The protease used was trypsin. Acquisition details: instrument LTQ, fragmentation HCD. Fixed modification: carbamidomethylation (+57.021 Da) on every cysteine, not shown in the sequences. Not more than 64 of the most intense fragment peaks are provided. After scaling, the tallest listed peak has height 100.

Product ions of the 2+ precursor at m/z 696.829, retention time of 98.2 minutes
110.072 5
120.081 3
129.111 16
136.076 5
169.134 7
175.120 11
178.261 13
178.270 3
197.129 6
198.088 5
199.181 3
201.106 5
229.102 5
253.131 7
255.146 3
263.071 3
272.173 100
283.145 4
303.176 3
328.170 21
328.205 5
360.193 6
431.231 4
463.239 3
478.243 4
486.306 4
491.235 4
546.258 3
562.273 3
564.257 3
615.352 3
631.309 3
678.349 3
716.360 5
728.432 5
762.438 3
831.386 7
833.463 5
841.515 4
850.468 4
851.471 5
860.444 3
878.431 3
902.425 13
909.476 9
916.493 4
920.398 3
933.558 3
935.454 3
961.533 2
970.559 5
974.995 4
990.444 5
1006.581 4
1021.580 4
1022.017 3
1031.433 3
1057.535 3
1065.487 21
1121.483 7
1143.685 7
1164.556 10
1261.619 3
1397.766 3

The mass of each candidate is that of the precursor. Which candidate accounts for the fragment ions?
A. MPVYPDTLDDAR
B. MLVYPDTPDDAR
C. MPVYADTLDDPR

C, i.e. MPVYADTLDDPR. How many b and y ions does each candidate match? 9 for A, 3 for B and 14 for C.

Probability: 0.99
Annotation: y1 (175.120) | y2 (272.173) | y6 (716.360) | y7 (831.386) | y8 (902.425) | y9 (1065.487) | y10 (1164.556) | y11 (1261.619) | y11 2+ (631.309) | b2 (229.102) | b3 (328.170) | b4 (491.235) | b5 (562.273) | b10 (1121.483) | y2-NH3 (255.146) | a2 (201.106) | a4 (463.239) | internal PV-CO (169.134) | internal PV (197.129) | internal PVY (360.193) | internal PVYA (431.231) | internal PVYAD (546.258) | Imm-Y (136.076)